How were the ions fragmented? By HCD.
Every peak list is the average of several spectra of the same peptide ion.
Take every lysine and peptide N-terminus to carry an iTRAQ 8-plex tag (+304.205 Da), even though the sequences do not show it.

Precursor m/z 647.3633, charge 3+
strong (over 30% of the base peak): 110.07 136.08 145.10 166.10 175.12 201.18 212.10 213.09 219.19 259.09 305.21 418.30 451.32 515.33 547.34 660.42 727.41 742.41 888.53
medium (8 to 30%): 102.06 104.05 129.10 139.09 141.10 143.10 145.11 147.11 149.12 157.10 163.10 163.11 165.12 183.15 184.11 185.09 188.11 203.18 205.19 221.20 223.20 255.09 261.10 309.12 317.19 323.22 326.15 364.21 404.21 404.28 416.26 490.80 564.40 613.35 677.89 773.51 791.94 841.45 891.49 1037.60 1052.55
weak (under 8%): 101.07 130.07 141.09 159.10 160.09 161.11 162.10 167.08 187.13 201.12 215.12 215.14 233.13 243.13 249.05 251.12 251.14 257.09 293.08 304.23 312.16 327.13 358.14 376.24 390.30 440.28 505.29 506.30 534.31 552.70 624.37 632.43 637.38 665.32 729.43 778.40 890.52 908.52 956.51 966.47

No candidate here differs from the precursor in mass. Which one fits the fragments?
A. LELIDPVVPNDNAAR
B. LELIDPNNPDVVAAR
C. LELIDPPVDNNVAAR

B fits best. Tally of matched b and y ions: 9 for A, 14 for B and 10 for C.

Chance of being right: 0.99
Ions assigned: 102.06 [immonium E], 159.10 [y3²⁺], 175.12 [y1], 305.21 [whole tag], 312.16 [PDV internal], 317.19 [y3], 326.15 [PNN internal], 327.13 [DPN internal], 364.21 [y7²⁺], 390.30 [a1], 416.26 [y4], 418.30 [b1], 515.33 [y5], 547.34 [b2], 632.43 [a3], 660.42 [b3], 727.41 [y7], 773.51 [b4], 841.45 [y8], 888.53 [b5], 1052.55 [y10]